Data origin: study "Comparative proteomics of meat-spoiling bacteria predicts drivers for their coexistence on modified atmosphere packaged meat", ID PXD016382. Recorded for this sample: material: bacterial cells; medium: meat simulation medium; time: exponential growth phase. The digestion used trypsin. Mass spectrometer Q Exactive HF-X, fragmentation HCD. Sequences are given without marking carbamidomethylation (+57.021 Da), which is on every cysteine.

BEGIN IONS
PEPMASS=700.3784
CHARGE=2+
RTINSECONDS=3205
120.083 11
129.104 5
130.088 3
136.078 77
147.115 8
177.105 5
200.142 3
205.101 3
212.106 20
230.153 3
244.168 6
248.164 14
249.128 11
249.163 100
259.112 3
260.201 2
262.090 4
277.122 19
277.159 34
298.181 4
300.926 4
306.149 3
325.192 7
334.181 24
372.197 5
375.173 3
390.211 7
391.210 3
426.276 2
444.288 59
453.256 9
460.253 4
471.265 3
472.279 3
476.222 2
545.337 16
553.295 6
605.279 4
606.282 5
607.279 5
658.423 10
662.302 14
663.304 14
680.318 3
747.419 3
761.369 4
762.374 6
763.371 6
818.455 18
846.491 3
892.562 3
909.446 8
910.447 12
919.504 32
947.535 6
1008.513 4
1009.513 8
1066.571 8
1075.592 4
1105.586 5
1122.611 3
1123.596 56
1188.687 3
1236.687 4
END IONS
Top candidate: YLGFTCLTPVTK
Probability correct: 99%
Close rivals: none
Bond coverage: 10 of 11
Order not shown by the fragments: P9-V10
Ion assignments: Imm-F (120.083) | y1-H2O (129.104) | y1-NH3 (130.088) | Imm-Y (136.078) | y1 (147.115) | internal GF-CO (177.105) | internal GF (205.101) | y2-H2O (230.153) | y2 (248.164) | internal FT (249.128) | a2 (249.163) | internal TC (262.090) | b2 (277.159) | internal TPV (298.181) | internal GFT (306.149) | b3 (334.181) | internal TCL (375.173) | y4-H2O (426.276) | y4 (444.288) | y8²⁺ (460.253) | internal TCLT (476.222) | y5 (545.337) | y10-H2O²⁺ (553.295) | y6 (658.423) | y7 (818.455) | y8 (919.504) | y9 (1066.571) | y10-H2O (1105.586) | y10 (1123.596) | y11 (1236.687)